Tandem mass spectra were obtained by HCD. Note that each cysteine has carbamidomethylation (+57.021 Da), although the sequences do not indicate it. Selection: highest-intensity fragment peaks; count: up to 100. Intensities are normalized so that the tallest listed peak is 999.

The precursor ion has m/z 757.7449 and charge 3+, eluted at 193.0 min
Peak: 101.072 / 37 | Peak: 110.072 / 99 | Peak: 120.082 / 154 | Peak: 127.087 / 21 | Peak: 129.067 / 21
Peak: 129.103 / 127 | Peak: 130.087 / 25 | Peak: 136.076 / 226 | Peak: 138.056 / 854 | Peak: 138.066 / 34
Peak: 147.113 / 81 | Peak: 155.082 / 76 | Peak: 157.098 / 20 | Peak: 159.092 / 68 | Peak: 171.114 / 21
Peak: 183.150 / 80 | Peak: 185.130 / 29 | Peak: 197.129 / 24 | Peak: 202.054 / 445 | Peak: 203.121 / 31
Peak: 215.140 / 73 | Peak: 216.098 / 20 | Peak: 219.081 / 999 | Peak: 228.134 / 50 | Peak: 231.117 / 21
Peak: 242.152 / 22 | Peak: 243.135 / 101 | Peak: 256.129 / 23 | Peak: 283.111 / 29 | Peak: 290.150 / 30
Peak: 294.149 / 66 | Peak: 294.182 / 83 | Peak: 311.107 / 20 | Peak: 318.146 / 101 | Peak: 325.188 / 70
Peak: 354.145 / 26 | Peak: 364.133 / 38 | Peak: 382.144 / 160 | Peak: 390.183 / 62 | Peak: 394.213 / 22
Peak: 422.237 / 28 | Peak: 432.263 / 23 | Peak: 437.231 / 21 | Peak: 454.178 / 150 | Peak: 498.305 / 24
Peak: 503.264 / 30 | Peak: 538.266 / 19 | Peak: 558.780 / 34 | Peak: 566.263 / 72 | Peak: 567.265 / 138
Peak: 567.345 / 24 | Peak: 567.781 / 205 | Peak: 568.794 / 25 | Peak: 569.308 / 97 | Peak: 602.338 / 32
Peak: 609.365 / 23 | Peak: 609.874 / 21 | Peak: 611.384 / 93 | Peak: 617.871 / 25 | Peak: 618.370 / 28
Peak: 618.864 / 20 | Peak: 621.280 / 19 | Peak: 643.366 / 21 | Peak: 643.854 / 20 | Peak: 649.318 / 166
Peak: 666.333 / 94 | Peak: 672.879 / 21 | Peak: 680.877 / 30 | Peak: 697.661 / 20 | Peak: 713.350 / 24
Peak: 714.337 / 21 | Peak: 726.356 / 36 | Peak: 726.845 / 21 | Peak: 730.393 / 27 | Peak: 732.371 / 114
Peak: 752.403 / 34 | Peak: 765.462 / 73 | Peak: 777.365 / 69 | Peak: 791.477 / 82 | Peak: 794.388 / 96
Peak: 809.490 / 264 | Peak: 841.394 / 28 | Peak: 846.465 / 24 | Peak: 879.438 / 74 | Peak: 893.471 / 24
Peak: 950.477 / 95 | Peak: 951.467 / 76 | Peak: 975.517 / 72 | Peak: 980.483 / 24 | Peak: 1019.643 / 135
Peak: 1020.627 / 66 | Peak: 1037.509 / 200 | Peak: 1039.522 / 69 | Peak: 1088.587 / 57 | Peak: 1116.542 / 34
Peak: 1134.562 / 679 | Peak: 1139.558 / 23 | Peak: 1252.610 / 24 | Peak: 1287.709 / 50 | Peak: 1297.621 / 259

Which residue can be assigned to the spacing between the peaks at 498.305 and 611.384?
The gap amounts to 113.079; the matching residue is leucine or isoleucine (L/I) at residue mass 113.084.

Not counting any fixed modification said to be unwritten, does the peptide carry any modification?
Yes. On the peptide: oxidation on M19.

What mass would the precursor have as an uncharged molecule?
2270.213 Da, i.e. (m/z − 1.00728) × 3.

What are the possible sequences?
IEVRIPTPLNTSGVQVICM[Oxidation]K - 99%

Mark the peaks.
y1 = 147.113; y2 = 294.149; y3 = 454.178; y4 = 567.265; y5 = 666.333; y6 = 794.388; y7 = 893.471; y8 = 950.477; y9 = 1037.509; y11 = 1252.610; b2 = 243.135; b4 = 498.305; b5 = 611.384; b7 = 809.490; b9 = 1019.643; b10^2 = 567.345; b11^2 = 617.871; y1-H2O = 129.103; y1-NH3 = 130.087; y3-CH4SO = 390.183; y3-NH3^2 = 219.081; y4-CH4SO = 503.264; y5-CH4SO = 602.338; y5-NH3 = 649.318; y6-CH4SO = 730.393; y6-NH3 = 777.365; b7-H2O = 791.477; b13-H2O^2 = 680.877; a2 = 215.140; int(PLN) = 325.188; imm Q = 101.072; b11^2 13C = 618.370
Another precursor seems to contribute: AM[Oxidation]YPGTFYFQFK (2+), giving y2 = 294.182; b3 = 382.144; y4 = 569.308; y5 = 732.371; y6 = 879.438; y9 = 1134.562; y10 = 1297.621